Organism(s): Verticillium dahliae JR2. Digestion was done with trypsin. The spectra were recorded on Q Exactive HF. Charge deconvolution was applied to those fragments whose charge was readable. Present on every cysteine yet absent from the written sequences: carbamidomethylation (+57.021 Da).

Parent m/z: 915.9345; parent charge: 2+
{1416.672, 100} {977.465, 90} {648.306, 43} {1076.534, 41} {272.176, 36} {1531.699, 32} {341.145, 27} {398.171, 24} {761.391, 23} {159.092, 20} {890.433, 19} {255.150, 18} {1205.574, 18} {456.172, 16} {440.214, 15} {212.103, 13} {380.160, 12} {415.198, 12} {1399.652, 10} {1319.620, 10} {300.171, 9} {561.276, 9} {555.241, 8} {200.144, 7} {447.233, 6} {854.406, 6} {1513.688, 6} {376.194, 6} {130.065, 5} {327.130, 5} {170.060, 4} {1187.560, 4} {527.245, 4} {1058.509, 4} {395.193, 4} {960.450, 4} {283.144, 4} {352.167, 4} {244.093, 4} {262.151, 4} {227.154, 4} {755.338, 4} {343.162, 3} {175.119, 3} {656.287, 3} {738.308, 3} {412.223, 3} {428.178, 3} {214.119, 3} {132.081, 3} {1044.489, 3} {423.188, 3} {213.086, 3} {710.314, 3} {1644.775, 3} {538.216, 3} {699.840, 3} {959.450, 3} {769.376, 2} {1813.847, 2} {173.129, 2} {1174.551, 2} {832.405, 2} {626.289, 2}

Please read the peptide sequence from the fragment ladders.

The neutral mass is 1829.854 Da for the 2+ precursor at m/z 915.9345.

y series, C-terminal end first, starting from the mass of water plus a proton (19.018):
y1 175.119: +156.101 = R
y2 262.151: +87.032 = S
y3 376.194: +114.043 = N
y4 447.233: +71.039 = A
y5 561.276: +114.043 = N
y6 648.306: +87.030 = S
y7 761.391: +113.085 = L/I
y8 890.433: +129.042 = E
y9 977.465: +87.032 = S
y10 1076.534: +99.069 = V
y11 1205.574: +129.040 = E
y12 1319.620: +114.046 = N
y13 1416.672: +97.052 = P
y14 1531.699: +115.027 = D
y15 1644.775: +113.076 = L/I
Step from the last y ion to MH+: 186.09 = W

The b series is read from the N-terminus and starts from a proton (1.007):
b2 300.171: +299.164 = a mass that would fit L/I + W
b3 415.198: +115.027 = D
b5 626.289: +211.091 = a mass that would fit N + P
b6 755.338: +129.049 = E
b7 854.406: +99.068 = V

Spectrum assigned to WLDPNEVSEISNANSR (calc. 1829.854 Da). The mass differences alone cannot distinguish L from I.

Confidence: 99%
Marked peaks: 1416.672 -> y13, 977.465 -> y9, 648.306 -> y6, 1076.534 -> y10, 272.176 -> a2, 1531.699 -> y14, 341.145 -> internal-PNE, 761.391 -> y7, 159.092 -> imm W, 890.433 -> y8, 1205.574 -> y11, 456.172 -> internal-DPNE, 440.214 -> internal-LDPN, 212.103 -> internal-PN, 415.198 -> b3, 1399.652 -> y13-NH3, 1319.620 -> y12, 300.171 -> b2, 561.276 -> y5, 447.233 -> y4, 854.406 -> b7, 1513.688 -> y14-H2O, 376.194 -> y3, 327.130 -> internal-DPN, 1187.560 -> y11-H2O, 527.245 -> internal-PNEVS, 244.093 -> internal-NE, 262.151 -> y2, 755.338 -> b6, 343.162 -> internal-NEV, 175.119 -> y1, 656.287 -> internal-PNEVSE, 738.308 -> b6-NH3, 213.086 -> internal-DP, 1644.775 -> y15, 699.840 -> y13-H2O^2, 959.450 -> y9-H2O, 626.289 -> b5